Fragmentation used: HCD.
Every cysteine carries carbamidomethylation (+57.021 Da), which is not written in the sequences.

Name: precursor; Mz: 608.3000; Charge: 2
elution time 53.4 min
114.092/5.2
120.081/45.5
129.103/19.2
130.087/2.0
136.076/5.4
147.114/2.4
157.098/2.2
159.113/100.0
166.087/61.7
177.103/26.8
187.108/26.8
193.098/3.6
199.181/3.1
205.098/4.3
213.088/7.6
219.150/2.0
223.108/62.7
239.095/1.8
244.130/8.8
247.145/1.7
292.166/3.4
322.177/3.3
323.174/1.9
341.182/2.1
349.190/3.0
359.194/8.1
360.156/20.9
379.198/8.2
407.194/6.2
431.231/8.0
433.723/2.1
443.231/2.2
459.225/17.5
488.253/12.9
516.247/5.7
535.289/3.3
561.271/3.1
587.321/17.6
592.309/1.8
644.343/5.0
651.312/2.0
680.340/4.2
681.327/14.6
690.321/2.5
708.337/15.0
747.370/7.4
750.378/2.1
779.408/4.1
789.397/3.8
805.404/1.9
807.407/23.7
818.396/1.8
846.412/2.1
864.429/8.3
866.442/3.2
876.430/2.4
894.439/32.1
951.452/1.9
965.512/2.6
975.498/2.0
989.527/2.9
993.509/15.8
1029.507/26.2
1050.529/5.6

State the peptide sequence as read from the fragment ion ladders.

Precursor at m/z 608.3000 and 2+, hence neutral mass 1214.585 Da.

Series: y; read from: C-terminus; start: water plus a proton (19.018):
y1 166.087: +147.069 = F
y2 223.108: +57.021 = G
y3 322.177: +99.069 = V
y? 681.327: +359.150 = an open gap
y? 1029.507: +348.180 = an open gap
End of the y ladder to MH+: 186.09 = tentatively W, or S + V, order unknown

b series from the N-terminal end, starting value H+ (1.007):
b2 187.108: +186.101 = tentatively S + V, order unknown
b3 244.130: +57.022 = G
b4 407.194: +163.064 = Y
b5 535.289: +128.095 = K
b7 747.370: +212.081 = tentatively D + P, order unknown
b8 894.439: +147.069 = F
b9 993.509: +99.070 = V
b10 1050.529: +57.020 = G
The last b ion falls 147.05 short of MH+ minus water, which corresponds to F

Partial sequence: [186.101 Da]GYK[212.081 Da]FVGF.

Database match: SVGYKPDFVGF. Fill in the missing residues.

SV weighs 186.100, for the gap of 186.101.
PD weighs 212.080, for the gap of 212.081.
Whole peptide: calculated 1214.597 Da, measured 1214.585.

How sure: probable, 90%
Assignments:
166.087  y1
223.108  y2
322.177  y3
681.327  y6
1029.507  y9
187.108  b2
244.130  b3
407.194  b4
535.289  b5
747.370  b7
894.439  b8
993.509  b9
1050.529  b10
205.098  y2-H2O
876.430  b8-H2O
975.498  b9-H2O
488.253  b9-H2O++
159.113  a2
379.198  a4
866.442  a8
965.512  a9
129.103  VG-CO internal
157.098  VG internal
213.088  PD internal
219.150  FV-CO internal
247.145  FV internal
292.166  YK internal
341.182  KPD internal
349.190  GYK internal
360.156  PDF internal
459.225  PDFV internal
516.247  PDFVG internal
120.081  imm F
136.076  imm Y